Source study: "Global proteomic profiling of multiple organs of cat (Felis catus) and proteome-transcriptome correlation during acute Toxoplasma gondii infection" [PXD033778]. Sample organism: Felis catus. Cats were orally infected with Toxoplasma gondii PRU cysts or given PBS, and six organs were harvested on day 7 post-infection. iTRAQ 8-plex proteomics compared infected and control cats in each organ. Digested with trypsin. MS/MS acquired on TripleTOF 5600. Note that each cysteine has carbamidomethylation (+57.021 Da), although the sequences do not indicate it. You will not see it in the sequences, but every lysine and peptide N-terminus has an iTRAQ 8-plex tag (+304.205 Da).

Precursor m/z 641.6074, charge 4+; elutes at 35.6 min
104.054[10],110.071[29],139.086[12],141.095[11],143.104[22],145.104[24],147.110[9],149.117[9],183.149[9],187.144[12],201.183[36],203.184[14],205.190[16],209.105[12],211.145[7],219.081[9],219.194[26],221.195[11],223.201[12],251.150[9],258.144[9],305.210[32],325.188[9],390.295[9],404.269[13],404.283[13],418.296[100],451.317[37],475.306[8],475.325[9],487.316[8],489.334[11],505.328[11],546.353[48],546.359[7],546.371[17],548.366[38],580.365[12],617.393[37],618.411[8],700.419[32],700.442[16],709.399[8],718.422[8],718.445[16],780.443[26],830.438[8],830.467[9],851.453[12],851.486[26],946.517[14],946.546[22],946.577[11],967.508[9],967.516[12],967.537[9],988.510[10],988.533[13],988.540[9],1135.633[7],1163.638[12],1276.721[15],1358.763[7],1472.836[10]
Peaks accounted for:
y1	451.317
y2	580.365
y3	709.399
y4	780.443
y5	851.486
y6	988.540
y10	1358.763
b1	418.296
b2	546.353
b3	617.393
b4	718.445
b6	946.546
b4-H2O	700.419
a1	390.295
internal HA	209.105
internal IH	251.150
internal SGI	258.144
Imm-M	104.054
Imm-H	110.071
Suggested sequence: LQATLDMQSGIIHAAEEK
Assignment confidence: confident, 99%
Modifications: only the fixed ones | Theoretical neutral mass: 2562.3937 Da | Intensity explained: 43% | Cleavages seen: 12 of 17 | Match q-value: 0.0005 | Protein: PCI domain-containing protein (PSMD11, A0ABI7XZ17) | Location: 206-223 | Organism: Felis catus | Measured neutral mass: 2562.400 Da